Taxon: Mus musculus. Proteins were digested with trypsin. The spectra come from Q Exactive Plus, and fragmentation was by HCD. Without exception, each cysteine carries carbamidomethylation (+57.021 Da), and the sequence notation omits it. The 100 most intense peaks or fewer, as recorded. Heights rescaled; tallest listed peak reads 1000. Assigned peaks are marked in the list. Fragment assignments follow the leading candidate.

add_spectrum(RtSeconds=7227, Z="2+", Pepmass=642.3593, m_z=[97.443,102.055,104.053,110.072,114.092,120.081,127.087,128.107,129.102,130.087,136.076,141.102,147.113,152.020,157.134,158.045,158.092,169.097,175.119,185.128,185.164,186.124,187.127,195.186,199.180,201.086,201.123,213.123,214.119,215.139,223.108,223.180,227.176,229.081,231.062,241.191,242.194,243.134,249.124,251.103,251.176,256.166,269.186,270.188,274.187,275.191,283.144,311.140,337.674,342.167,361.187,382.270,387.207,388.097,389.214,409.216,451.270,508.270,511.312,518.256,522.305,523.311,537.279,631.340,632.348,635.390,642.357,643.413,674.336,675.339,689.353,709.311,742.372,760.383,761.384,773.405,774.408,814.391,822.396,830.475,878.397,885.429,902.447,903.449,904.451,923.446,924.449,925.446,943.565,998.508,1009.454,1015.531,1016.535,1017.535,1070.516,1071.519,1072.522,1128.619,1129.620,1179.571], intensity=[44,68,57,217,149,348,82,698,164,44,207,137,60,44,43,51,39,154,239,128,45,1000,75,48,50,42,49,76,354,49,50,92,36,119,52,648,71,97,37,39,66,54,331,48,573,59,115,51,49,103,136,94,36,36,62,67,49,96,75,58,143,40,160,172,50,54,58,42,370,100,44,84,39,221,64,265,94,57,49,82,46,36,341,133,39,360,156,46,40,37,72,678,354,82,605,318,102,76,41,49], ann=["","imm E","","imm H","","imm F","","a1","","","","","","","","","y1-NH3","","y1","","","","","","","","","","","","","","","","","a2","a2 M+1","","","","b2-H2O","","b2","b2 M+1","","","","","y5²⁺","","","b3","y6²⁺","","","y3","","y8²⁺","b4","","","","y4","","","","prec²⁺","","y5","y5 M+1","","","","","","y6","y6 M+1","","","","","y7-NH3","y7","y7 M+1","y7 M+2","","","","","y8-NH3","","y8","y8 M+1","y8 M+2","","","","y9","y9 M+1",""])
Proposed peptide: [Acetyl]-LILEVHQFSR, probability 0.70